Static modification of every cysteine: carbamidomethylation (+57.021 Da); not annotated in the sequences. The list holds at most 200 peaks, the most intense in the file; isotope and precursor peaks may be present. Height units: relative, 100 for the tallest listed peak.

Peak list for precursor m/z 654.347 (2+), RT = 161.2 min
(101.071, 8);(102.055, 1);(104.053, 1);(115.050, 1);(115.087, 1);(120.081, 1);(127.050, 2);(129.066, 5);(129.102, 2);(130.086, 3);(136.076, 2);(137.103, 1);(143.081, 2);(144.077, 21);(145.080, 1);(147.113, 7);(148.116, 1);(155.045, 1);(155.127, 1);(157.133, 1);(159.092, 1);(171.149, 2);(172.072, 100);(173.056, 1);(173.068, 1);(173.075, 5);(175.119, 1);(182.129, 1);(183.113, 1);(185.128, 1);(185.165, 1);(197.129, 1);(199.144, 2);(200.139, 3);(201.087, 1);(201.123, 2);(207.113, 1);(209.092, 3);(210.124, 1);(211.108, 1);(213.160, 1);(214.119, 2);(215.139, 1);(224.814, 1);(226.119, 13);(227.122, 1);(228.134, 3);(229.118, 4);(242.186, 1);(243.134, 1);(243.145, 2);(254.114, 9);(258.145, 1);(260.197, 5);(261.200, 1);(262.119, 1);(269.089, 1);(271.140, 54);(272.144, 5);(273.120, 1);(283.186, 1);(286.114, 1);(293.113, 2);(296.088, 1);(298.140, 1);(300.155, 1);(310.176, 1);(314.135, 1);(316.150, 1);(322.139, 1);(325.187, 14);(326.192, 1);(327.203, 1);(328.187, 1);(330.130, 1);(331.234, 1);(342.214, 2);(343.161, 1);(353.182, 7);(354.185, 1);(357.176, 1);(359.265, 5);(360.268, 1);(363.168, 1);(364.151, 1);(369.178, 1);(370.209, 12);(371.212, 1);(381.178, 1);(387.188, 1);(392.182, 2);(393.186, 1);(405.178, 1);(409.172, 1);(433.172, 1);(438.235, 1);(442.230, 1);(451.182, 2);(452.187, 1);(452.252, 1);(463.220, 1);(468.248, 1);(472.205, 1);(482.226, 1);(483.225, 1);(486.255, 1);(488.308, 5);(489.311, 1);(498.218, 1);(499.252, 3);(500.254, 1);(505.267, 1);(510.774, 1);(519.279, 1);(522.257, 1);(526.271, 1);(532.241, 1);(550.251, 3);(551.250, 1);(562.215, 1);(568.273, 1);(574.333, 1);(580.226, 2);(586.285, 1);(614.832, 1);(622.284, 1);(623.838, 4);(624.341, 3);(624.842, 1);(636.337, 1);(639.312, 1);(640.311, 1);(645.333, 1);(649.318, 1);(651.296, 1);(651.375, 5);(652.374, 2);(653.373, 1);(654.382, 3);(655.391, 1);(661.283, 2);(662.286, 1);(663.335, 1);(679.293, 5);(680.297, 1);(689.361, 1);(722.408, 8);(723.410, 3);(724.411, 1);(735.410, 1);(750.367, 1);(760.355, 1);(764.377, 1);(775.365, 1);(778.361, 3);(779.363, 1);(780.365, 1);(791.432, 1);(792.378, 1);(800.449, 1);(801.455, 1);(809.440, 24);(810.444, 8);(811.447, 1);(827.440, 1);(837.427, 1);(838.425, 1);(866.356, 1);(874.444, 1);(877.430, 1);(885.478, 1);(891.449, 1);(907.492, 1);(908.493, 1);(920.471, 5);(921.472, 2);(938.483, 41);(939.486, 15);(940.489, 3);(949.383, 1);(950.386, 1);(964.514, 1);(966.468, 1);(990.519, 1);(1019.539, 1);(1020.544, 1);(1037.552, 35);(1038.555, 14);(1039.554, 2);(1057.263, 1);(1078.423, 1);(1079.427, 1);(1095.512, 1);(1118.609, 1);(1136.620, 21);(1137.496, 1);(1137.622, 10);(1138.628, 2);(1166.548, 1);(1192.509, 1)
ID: (+43.01)-QVVESAYEVIK
Confidence: firm, 99%
Modified residues: carbamylation on the N-terminus
Molecular formula: C58H94N14O20
Theoretical neutral mass: 1306.6769 Da
Explained intensity: 79%
Species: Homo sapiens
Observed mass: 1306.679 Da
Labelled peaks: 147.113 is y1, 260.197 is y2, 359.265 is y3, 488.308 is y4, 651.375 is y5, 722.408 is y6, 809.440 is y7, 938.483 is y8, 1037.552 is y9, 519.279 is y9++, 1136.620 is y10, 172.072 is b1, 271.140 is b2, 370.209 is b3, 499.252 is b4, 586.285 is b5, 129.102 is y1-H2O, 130.086 is y1-NH3, 242.186 is y2-H2O, 791.432 is y7-H2O, 920.471 is y8-H2O, 1019.539 is y9-H2O, 1118.609 is y10-H2O, 254.114 is b2-NH3, 353.182 is b3-NH3, 482.226 is b4-NH3, 568.273 is b5-H2O, 639.312 is b6-H2O, 144.077 is a1, 243.145 is a2, 342.214 is a3, 171.149 is internal-VV-CO, 185.165 is internal-VI-CO, 199.144 is internal-VV, 201.123 is internal-VE-CO, 211.108 is internal-VE-H2O, 213.160 is internal-VI, 229.118 is internal-VE, 293.113 is internal-YE, 298.140 is internal-VES-H2O, 310.176 is internal-VVE-H2O, 316.150 is internal-VES, 322.139 is internal-SAY, 328.187 is internal-VVE, 364.151 is internal-AYE, 387.188 is internal-VESA, 392.182 is internal-YEV, 451.182 is internal-ESAY, 463.220 is internal-AYEV, 505.267 is internal-YEVI, 101.071 is Imm-Q, 102.055 is Imm-E, 136.076 is Imm-Y, 145.080 is a1 13C, 148.116 is y1 13C, 173.075 is b1 13C, 261.200 is y2 13C, 272.144 is b2 13C, 354.185 is b3-NH3 13C, 360.268 is y3 13C, 371.212 is b3 13C, 393.186 is internal-YEV 13C, 452.187 is internal-ESAY 13C, 483.225 is b4-NH3 13C, 489.311 is y4 13C, 500.254 is b4 13C, 640.311 is b6-H2O 13C, 652.374 is y5 13C, 653.373 is y5 13C2, 723.410 is y6 13C, 724.411 is y6 13C2, 810.444 is y7 13C, 811.447 is y7 13C2, 921.472 is y8-H2O 13C, 939.486 is y8 13C, 940.489 is y8 13C2, 1020.544 is y9-H2O 13C, 1038.555 is y9 13C, 1039.554 is y9 13C2, 1137.622 is y10 13C, 1138.628 is y10 13C2

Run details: This sample is of Homo sapiens origin. Sample conditions: material: cells; strain: 143B.TK- and its rho0 derivative (mixed); method: SILAC labelling, Q Exactive; silac mix: rho0 cells versus parental 143B.TK- cells. Proteolytic enzyme: trypsin. Fragmented using HCD.